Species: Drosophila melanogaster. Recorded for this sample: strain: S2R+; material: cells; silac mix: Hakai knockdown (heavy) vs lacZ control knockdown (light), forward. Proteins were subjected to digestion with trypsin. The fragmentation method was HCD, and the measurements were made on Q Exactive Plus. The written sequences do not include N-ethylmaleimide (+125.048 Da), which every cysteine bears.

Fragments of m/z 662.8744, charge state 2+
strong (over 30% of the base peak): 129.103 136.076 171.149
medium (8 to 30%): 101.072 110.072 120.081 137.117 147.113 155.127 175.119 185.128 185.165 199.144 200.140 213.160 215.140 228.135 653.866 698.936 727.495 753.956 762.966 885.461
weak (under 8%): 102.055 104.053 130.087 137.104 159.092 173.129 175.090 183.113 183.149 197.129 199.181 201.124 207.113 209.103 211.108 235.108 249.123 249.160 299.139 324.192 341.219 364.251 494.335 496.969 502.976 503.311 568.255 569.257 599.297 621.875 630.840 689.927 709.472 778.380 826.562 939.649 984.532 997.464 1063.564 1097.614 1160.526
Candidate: QVLVNGM(+15.99)LDALK(+8.01) [weak]
Neutral mass: 1323.734 Da
Peak labels: 155.127: y1 +K(+8.01); 885.461: y8; 984.532: y9 +V; 1097.614: y10 +L; 228.135: b2 +QV; 341.219: b3 +L; 137.117: y1-H2O; 211.108: b2-NH3; 324.192: b3-NH3; 101.072: a1; 200.140: a2; 653.866: prec-H2O(2+); 104.053: Imm-M